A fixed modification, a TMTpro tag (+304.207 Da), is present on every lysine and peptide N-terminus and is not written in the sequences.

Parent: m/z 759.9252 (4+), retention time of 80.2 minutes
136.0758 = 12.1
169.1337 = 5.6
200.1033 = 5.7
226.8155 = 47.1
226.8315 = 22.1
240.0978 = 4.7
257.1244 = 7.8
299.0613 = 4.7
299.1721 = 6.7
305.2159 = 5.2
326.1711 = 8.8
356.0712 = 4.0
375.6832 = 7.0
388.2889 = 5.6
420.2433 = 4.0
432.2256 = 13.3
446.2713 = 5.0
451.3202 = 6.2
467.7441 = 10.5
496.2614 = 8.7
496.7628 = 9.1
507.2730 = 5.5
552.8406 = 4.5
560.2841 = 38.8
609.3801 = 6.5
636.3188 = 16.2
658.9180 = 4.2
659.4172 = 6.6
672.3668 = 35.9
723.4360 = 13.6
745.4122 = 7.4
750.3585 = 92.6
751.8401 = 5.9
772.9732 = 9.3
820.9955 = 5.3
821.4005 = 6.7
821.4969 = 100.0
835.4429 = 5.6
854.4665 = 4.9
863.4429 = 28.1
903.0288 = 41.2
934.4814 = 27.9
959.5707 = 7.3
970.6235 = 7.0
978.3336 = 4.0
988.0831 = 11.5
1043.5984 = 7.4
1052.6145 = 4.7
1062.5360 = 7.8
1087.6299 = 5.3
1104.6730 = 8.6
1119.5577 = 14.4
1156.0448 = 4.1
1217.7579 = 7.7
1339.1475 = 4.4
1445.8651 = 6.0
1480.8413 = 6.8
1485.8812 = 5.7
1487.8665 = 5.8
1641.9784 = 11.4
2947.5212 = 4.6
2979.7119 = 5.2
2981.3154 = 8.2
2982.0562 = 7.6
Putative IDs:
  DSENIAQGIYPVEVLKPETVAR | firm, 99%
Mods: only the fixed ones; Formula: C123[13C]14H224N30[15N]4O42; Calculated monoisotopic mass: 3035.6788 Da; Precursor error: -2.4 ppm; Matched intensity: 66%; Protein: Ubiquinone/menaquinone biosynthesis protein (Bd2350, Q6MKN8); Taxon: Bdellovibrio bacteriovorus
Ions assigned: imm. Y 136.0758, internal-AQ 200.1033, internal-AQG 257.1244, internal-NIA 299.1721, tag ion 305.2159, internal-PVE 326.1711, b1 420.2433, y4 446.2713, b2 507.2730, y7++ 552.8406, y8++ 609.3801, b3 636.3188, y9++ 658.9180, y9++ isotope 659.4172, y6 672.3668, y10++ 723.4360, b4 750.3585, y11++ 772.9732, y12++ 821.4969, a5 835.4429, b5 863.4429, y13++ 903.0288, b6 934.4814, y14++ 959.5707, internal-PVEVLK 970.6235, y15++ 988.0831, y16-NH3++ 1043.5984, b7 1062.5360, y17++ 1087.6299, y7 1104.6730, b8 1119.5577, y8 1217.7579, y10 1445.8651, y12 1641.9784

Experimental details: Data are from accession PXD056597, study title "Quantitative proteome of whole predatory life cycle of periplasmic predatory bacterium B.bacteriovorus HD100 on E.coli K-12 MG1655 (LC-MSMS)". This one is from Bdellovibrio bacteriovorus HD100. Recorded for this sample: strain: HD100 and K-12 MG1655; material: cell pellet; genotype: wild type; medium: Ca/HEPES buffer. Digested with trypsin. The experiment used Orbitrap Fusion Lumos as its mass spectrometer.